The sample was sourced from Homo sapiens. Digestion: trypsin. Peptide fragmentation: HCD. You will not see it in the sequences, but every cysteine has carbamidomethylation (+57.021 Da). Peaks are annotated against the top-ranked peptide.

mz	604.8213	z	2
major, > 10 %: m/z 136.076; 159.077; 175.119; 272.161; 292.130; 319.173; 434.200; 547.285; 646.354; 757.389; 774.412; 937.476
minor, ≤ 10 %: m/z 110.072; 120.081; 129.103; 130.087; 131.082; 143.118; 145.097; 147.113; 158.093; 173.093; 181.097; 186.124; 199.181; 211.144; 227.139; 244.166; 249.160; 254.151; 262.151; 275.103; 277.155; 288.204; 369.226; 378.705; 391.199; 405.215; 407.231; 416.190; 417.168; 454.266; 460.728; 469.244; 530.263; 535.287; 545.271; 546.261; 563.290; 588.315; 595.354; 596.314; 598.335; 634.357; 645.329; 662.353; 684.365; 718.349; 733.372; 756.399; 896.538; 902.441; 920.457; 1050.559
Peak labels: y1 175.119; y2 262.151; y3 319.173; y4 434.200; y5 547.285; y6 646.354; y7 774.412; y8 937.476; y8++ 469.244; y9 1050.559; b2 159.077; b3 272.161; b5 563.290; b6 662.353; y1-NH3 158.093; y4-H2O 416.190; y5-NH3 530.263; y7-H2O 756.399; y7-NH3 757.389; y7-H2O++ 378.705; y8-NH3 920.457; y8-NH3++ 460.728; b3-H2O 254.151; b5-H2O 545.271; b5-NH3 546.261; b6-NH3 645.329; a2 131.082; a3 244.166; a5 535.287; a6 634.357; IY-CO internal 249.160; IY internal 277.155; YQ internal 292.130; YQV internal 391.199; IYQ internal 405.215; imm Y 136.076
Peptide candidates:
* TGIYQVLN(+0.98)GSR 0.99
PTMs: deamidation on N8 | Error: +6.9 ppm | Intensity explained: 84% | Cleavages seen: 9 of 10 | Species: Homo sapiens | Neutral mass: 1207.628 Da